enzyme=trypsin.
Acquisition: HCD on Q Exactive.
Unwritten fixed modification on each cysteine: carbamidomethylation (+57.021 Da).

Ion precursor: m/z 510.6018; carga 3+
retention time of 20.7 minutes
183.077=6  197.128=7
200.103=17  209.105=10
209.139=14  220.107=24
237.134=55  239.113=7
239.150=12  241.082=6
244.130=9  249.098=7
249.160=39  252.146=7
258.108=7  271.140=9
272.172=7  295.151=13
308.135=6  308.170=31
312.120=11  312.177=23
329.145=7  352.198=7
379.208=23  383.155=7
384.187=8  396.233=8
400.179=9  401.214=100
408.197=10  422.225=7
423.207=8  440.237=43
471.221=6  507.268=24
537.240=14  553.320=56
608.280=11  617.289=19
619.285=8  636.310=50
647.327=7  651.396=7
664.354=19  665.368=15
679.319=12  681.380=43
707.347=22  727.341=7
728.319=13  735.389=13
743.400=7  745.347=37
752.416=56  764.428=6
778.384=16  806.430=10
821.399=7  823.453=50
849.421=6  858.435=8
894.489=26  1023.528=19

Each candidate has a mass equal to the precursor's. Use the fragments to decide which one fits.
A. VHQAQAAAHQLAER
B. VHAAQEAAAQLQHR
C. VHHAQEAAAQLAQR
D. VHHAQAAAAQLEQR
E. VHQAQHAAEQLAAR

Option B.

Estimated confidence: very high, 99%
Fragment matches:
m/z 200.103: internal AQ
m/z 209.105: internal HA
m/z 209.139: a2
m/z 237.134: b2
m/z 258.108: internal QE
m/z 271.140: internal AAQ
m/z 295.151: y2-17
m/z 308.170: b3
m/z 312.177: y2
m/z 329.145: internal AQE
m/z 379.208: b4
m/z 408.197: internal HAAQ
m/z 422.225: y3-18
m/z 423.207: y3-17
m/z 440.237: y3
m/z 507.268: b5
m/z 553.320: y4
m/z 619.285: b6-17
m/z 636.310: b6
m/z 664.354: y5-17
m/z 681.380: y5
m/z 707.347: b7
m/z 735.389: y6-17
m/z 752.416: y6
m/z 778.384: b8
m/z 806.430: y7-17
m/z 823.453: y7
m/z 849.421: b9
m/z 894.489: y8
m/z 1023.528: y9